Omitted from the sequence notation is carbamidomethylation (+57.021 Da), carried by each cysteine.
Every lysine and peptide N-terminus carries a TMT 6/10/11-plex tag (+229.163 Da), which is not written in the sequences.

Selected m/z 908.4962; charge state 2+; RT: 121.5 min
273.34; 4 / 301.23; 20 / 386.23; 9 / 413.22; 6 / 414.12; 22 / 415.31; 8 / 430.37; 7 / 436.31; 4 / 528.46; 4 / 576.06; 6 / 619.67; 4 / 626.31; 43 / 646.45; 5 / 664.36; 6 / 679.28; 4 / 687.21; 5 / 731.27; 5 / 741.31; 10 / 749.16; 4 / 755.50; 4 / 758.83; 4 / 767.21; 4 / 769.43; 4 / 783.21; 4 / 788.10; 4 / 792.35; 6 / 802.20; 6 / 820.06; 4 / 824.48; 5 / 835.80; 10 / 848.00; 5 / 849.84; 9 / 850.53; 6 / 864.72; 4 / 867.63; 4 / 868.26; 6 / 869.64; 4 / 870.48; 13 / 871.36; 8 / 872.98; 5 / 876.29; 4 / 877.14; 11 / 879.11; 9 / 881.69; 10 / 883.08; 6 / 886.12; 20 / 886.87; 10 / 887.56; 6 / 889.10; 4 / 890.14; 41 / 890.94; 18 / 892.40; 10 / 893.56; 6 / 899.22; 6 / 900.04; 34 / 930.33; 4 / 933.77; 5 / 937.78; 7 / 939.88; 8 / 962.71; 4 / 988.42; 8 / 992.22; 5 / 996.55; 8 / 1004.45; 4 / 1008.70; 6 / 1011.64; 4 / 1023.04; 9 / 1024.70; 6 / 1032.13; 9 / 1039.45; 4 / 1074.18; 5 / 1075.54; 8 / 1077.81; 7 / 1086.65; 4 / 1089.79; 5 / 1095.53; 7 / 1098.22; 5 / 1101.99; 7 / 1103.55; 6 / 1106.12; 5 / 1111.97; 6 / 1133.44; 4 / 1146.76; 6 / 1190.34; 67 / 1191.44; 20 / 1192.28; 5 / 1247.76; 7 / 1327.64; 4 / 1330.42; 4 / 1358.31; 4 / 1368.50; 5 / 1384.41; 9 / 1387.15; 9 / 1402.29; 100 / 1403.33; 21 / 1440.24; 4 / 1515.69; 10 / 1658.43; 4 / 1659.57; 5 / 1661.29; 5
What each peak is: b1 301.23; a2 386.23; y4-NH3 413.22; b2 414.12; b2 iso1 415.31; b4 626.31; y7 741.31; b7-NH3 870.48; b7-NH3 iso1 871.36; b7 887.56; b8 988.42; b9 1075.54; y11 1133.44; y12 1190.34; y12 iso1 1191.44; b12-H2O 1368.50; y14 1402.29; y14 iso1 1403.33; y15 1515.69
Likeliest peptide: AIPN[Deamidated]GFGTSPLTPSAR 0.95
PTMs: deamidation on N4 | Formula: C78[13C]4H131N20[15N]O25 | Mass error: +2.7 ppm | Explained intensity: 41% | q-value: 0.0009 | Measured neutral mass: 1814.978 Da | Order taken from the database: P3-N4, F6-G7, P10-R16

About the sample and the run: The study covers Homo sapiens and Mus musculus. Sample details: material: hippocampus; tmt channels: Ubqln2 knockout and wild type littermates mixed; method: TMT10-plex SPS-MS3, Orbitrap Fusion; fraction: 9. For digestion, trypsin was used. Peptides were fragmented with CID. Fragment masses are of low resolution, good to about 0.5 m/z.